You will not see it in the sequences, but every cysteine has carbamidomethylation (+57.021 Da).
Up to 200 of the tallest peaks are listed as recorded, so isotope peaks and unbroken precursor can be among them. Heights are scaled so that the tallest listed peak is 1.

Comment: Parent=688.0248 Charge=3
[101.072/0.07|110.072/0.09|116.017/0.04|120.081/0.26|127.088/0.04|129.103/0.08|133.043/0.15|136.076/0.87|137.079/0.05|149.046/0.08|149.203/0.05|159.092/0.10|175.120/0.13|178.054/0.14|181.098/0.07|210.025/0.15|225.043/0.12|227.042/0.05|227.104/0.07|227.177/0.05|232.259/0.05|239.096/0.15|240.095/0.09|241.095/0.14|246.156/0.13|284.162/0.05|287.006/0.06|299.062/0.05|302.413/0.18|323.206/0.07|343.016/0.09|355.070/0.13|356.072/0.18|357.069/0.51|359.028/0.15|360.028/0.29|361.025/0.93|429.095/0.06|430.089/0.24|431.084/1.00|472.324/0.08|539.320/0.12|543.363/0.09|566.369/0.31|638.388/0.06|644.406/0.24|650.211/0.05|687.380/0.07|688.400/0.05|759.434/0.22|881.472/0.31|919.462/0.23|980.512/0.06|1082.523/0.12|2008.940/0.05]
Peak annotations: y1 (175.120), y2 (246.156), y4 (472.324), y5 (543.363), y6 (644.406), y7 (759.434), y8 (919.462), y9 (1082.523), b5 (539.320), b6 (638.388), b9 (881.472), b2-H2O (181.098), imm(Q) (101.072), imm(C(cam)) (133.043), imm(Y) (136.076), imm(Y) iso1 (137.079)
Candidate: TPVLQVGADVYCDTALIAR (confident)
Modified residues: only the fixed ones
Precursor error: -1.9 ppm
Explained intensity: 32%
Backbone bonds with an ion: 11 of 18
Neutral mass: 2061.053 Da
Residues whose order the peaks leave open: T1-Q5, G7-D9

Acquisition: enzyme=trypsin. Measured on Orbitrap Fusion. Fragments with a clear isotope pattern were recalculated as singly charged ions.